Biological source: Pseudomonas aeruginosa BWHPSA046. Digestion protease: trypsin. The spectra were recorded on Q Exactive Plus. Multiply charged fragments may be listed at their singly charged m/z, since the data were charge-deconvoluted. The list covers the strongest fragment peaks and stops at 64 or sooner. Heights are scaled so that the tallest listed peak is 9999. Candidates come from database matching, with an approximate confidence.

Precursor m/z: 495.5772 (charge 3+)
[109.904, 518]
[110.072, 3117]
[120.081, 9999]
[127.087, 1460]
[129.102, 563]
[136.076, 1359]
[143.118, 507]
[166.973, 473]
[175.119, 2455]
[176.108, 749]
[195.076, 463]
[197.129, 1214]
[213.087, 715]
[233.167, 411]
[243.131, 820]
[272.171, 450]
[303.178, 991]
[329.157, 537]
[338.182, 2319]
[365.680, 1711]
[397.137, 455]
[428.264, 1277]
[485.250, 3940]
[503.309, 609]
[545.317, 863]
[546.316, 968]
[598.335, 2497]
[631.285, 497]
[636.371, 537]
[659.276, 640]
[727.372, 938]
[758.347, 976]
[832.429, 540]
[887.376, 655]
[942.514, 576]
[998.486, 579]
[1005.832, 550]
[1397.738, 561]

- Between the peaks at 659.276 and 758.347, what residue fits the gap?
  The gap comes to 99.071. The residue that fits is valine (V), residue mass 99.068.

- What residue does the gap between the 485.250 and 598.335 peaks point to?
  Taking the difference yields 113.085, in agreement with leucine or isoleucine (L/I), residue mass 113.084.

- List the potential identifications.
  - FTTHDGVELFYR	99%

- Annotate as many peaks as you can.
  120.081 is imm(F); 485.250 is y3; 110.072 is imm(H); 598.335 is y4; 175.119 is y1; 338.182 is y2; 136.076 is imm(Y); 758.347 is b7; 727.372 is y5; 243.131 is y3++; 887.376 is b8; 659.276 is b6; 998.486 is y8; 631.285 is a6

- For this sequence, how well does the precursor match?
  Error in ppm: +0.1 (calculated m/z 495.5771).

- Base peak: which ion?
  For m/z 120.081, the assignment is imm(F): the immonium ion of phenylalanine.

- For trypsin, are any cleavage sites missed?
  The peptide contains none.